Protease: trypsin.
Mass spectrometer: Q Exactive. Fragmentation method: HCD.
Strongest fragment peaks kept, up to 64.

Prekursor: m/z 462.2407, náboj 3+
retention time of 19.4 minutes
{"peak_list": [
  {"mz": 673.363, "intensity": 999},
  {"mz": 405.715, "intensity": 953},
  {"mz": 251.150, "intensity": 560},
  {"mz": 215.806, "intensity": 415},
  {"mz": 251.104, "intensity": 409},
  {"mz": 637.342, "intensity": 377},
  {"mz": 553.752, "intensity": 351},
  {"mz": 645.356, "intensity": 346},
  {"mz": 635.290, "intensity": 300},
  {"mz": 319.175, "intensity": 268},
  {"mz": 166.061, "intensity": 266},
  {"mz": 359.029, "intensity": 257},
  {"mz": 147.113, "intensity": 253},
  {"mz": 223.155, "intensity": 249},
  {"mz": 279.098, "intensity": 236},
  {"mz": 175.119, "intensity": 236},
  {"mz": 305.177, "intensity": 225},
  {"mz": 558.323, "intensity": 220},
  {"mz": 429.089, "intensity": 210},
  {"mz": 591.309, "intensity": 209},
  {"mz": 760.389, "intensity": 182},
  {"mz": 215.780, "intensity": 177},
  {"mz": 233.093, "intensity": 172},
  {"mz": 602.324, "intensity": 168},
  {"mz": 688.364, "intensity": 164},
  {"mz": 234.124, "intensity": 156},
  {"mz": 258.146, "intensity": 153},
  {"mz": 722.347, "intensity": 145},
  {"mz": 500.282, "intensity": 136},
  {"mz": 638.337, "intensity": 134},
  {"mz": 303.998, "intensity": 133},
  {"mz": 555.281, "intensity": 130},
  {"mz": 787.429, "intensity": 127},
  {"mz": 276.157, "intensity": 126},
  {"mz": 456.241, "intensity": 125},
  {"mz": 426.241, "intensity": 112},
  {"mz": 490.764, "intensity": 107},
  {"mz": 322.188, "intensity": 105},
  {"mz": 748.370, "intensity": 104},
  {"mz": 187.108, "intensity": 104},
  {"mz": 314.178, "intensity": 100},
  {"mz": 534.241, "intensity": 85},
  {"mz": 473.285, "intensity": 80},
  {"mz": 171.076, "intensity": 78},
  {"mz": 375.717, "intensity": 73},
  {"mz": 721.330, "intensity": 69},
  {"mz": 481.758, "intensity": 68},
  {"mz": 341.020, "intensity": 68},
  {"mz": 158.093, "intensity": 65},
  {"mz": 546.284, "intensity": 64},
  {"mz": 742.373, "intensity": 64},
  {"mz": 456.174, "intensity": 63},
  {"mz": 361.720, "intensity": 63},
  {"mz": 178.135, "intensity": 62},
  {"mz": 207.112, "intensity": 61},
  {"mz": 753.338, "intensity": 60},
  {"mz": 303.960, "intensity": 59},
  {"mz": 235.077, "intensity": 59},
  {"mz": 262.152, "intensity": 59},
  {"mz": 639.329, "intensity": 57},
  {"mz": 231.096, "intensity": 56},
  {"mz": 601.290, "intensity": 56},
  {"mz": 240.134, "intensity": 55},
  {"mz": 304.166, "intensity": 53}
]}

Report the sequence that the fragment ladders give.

Precursor m/z = 462.2407, charge = 3+, neutral mass = 1383.700 Da.

y series, read from the C-terminus, starting from water plus a proton (19.018):
y1 147.113: +128.095 = K
y2 276.157: +129.044 = E
y4 534.241: +258.084 = a mass that would fit E + E
y5 635.290: +101.049 = T
y6 748.370: +113.080 = L/I
From the last y ion to the whole peptide (MH+): 636.34 = a gap (residues unknown)

Series: b; read from: N-terminus; start: a proton (1.007):
b 500.282: +499.275 = a gap (residues unknown)
b 637.342: +137.060 = H

From these steps alone: <gap 499.275>HLT<gap 258.084>EK. Mass does not tell L from I, so L stands for either.

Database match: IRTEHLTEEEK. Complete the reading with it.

The gap of 499.275 is IRTE, calculated 499.275.
The gap of 258.084 is EE, calculated 258.085.
Peptide mass: 1383.699 Da (calculated).

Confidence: 0.99
Fragment ions: [(637.342, "b5"), (635.290, "y5"), (319.175, "b5++"), (147.113, "y1"), (258.146, "y2-H2O"), (500.282, "b4"), (555.281, "b9++"), (276.157, "y2"), (456.241, "precursor-H2O+++"), (426.241, "b7++"), (490.764, "b8++"), (748.370, "y6"), (534.241, "y4"), (375.717, "b6++"), (481.758, "b8-H2O++")]